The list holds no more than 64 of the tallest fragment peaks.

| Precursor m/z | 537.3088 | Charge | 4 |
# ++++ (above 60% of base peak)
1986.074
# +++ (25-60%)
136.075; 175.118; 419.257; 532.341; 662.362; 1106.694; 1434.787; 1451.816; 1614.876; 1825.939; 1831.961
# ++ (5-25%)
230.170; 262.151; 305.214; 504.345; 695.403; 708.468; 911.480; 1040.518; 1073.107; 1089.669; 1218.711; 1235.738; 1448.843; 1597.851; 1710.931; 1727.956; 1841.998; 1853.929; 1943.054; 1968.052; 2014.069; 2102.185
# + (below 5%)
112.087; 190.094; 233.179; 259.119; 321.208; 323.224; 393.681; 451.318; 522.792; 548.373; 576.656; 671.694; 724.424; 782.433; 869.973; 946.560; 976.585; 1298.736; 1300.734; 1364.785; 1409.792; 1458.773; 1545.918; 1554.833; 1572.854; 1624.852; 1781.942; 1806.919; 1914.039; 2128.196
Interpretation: (tmtpro)-NIYSEELRETK(tmtpro)R [very strong, 99%]
Monoisotopic mass: 2145.2039 Da
Explained intensity: 53%
Bonds covered: 8 of 11
Species: Mus musculus
Labelled peaks: 112.087 = imm R-NH3, 136.075 = imm Y, 175.118 = y1, 305.214 = intact tag, 419.257 = b1, 504.345 = a2, 532.341 = b2, 576.656 = y11+++, 695.403 = b3, 708.468 = y3, 782.433 = b4, 911.480 = b5, 976.585 = y5-NH3, 1040.518 = b6, 1089.669 = y6-NH3, 1106.694 = y6, 1218.711 = y7-NH3, 1235.738 = y7, 1364.785 = y8, 1434.787 = y9-NH3, 1451.816 = y9, 1597.851 = y10-NH3, 1614.876 = y10, 1710.931 = y11-NH3, 1727.956 = y11

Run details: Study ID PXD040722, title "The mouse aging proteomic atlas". Organism of origin: Mus musculus. Conditions of this sample: strain: C57BL/6J; genotype: wild type; mixed in run: ages 6, 15, 24 and 30 months. The protease here was trypsin. Run on Orbitrap Fusion Lumos.